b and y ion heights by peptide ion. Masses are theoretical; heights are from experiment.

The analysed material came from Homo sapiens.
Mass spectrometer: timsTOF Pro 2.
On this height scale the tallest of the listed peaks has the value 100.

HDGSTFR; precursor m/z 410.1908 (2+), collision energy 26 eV
[682.315]=86 <y6>
[567.289]=100 <y5>
[510.267]=36 <y4>
[423.235]=32 <y3>
[253.093]=61 <b2>

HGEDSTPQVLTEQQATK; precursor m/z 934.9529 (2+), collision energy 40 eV
[1294.591]=20 <b12>
[1064.501]=38 <b10>
[951.417]=69 <b9>
[918.489]=58 <y8>
[852.348]=18 <b8>
[805.405]=18 <y7>
[627.237]=100 <b6>
[575.315]=75 <y5>
[526.189]=42 <b5>
[447.256]=42 <y4>
[439.157]=96 <b4>
[324.130]=98 <b3>

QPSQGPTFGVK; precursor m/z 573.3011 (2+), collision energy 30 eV
[1017.536]=9 <y10>
[999.489]=9 <b10>
[920.484]=30 <y9>
[833.452]=13 <y8>
[705.393]=100 <y7>
[648.372]=58 <y6>
[551.319]=11 <y5>
[498.231]=19 <b5>
[450.271]=17 <y4>
[441.209]=11 <b4>
[313.151]=44 <b3>
[303.203]=38 <y3>
[226.119]=18 <b2>

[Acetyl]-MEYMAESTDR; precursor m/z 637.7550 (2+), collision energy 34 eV
[1101.452]=5 <y9>
[972.409]=10 <y8>
[809.346]=44 <y7>
[678.305]=100 <y6>
[607.268]=24 <y5>
[478.226]=40 <y4>
[466.164]=34 <b3>
[391.194]=10 <y3>
[303.101]=40 <b2>

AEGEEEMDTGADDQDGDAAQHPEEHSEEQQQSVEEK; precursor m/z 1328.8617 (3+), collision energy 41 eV
[1350.464]=23 <b13>
[1104.517]=61 <y9>
[1039.457]=100 <y17(2+)>
[992.351]=23 <b9>
[591.298]=52 <y5>

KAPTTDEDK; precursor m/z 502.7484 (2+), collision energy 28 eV
[876.395]=42 <y8>
[858.384]=11 <b8>
[805.357]=100 <y7>
[743.357]=24 <b7>
[708.305]=12 <y6>
[614.314]=11 <b6>
[607.257]=27 <y5>
[506.209]=20 <y4>
[391.182]=39 <y3>
[262.140]=14 <y2>
[200.139]=28 <b2>

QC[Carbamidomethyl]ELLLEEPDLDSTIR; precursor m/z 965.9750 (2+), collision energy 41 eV
[1015.477]=100 <b8>
[916.473]=79 <y8>
[644.307]=42 <b5>
[531.223]=42 <b4>
[418.139]=54 <b3>
[289.096]=85 <b2>

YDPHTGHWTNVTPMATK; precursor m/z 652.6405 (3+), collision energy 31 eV
[962.498]=62 <y9>
[905.404]=24 <b16(2+)>
[896.925]=57 <y16(2+)>
[861.450]=49 <y8>
[854.880]=12 <b15(2+)>
[839.412]=90 <y15(2+)>
[808.337]=29 <b7>
[790.886]=85 <y14(2+)>
[753.842]=51 <b13(2+)>
[747.407]=76 <y7>
[722.356]=95 <y13(2+)>
[705.315]=79 <b12(2+)>
[671.832]=51 <y12(2+)>
[654.791]=63 <b11(2+)>
[648.339]=73 <y6>
[643.322]=26 <y11(2+)>
[614.257]=15 <b5>
[605.257]=53 <b10(2+)>
[574.792]=100 <y10(2+)>
[548.236]=73 <b9(2+)>
[547.291]=64 <y5>
[497.712]=60 <b8(2+)>
[481.752]=55 <y9(2+)>
[404.672]=85 <b7(2+)>
[324.673]=76 <y6(2+)>
[319.198]=58 <y3>
[279.098]=70 <b2>

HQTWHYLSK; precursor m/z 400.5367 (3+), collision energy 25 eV
[690.311]=41 <b5>
[647.351]=13 <y5>
[553.252]=85 <b4>
[510.292]=41 <y4>
[483.733]=100 <b7(2+)>
[427.191]=71 <b6(2+)>
[367.172]=29 <b3>
[347.229]=53 <y3>
[345.659]=85 <b5(2+)>
[234.145]=94 <y2>

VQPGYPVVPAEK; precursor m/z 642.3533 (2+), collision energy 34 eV
[1056.572]=23 <y10>
[959.520]=6 <y9>
[902.498]=6 <y8>
[840.461]=23 <b8>
[739.435]=83 <y7>
[642.382]=21 <y6>
[642.325]=42 <b6>
[545.272]=6 <b5>
[543.314]=8 <y5>
[444.245]=100 <y4>
[382.208]=6 <b4>
[347.193]=29 <y3>
[276.155]=12 <y2>
[228.134]=26 <b2>